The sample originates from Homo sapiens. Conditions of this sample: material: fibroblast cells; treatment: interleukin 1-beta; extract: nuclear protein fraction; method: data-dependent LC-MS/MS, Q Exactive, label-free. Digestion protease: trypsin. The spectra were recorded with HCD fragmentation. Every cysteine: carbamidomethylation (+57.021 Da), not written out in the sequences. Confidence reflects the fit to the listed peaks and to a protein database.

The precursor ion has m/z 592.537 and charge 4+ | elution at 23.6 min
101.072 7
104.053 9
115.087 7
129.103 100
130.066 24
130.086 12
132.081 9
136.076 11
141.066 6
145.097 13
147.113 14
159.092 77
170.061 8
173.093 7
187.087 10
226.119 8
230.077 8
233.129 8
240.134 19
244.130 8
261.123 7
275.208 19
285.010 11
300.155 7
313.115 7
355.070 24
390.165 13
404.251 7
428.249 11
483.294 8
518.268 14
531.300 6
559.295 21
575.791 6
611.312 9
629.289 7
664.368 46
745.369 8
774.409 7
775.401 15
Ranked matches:
#1 KLGEMWNN(+0.98)TAADDKQPYEKK [toss-up, 55%]
#2 KLGEMWN(+0.98)NTAADDKQPYEKK [toss-up, 40%]
Too few site-determining ions to place the modification firmly.
Source protein: High mobility group protein B1 (HMGB1, P09429)
Location: 128-147
Protein's organism: Homo sapiens
Observed mass: 2366.119 Da
Peak annotations under the best match:
mz,ion
101.072,immonium Q
104.053,immonium M
129.103,y1-H2O
130.086,y1-NH3
136.076,immonium Y
145.097,TA-CO internal
147.113,y1
159.092,immonium W
173.093,TA internal
226.119,QP internal
230.077,NN(+0.98) internal
233.129,PY-CO internal
244.130,DK internal
261.123,PY internal
275.208,y2
300.155,LGE internal
390.165,PYE internal
404.251,y3
428.249,b4
531.300,a5
559.295,b5
575.791,y9++
611.312,y10++
664.368,y5
745.369,b6
774.409,y6-H2O
775.401,y6-NH3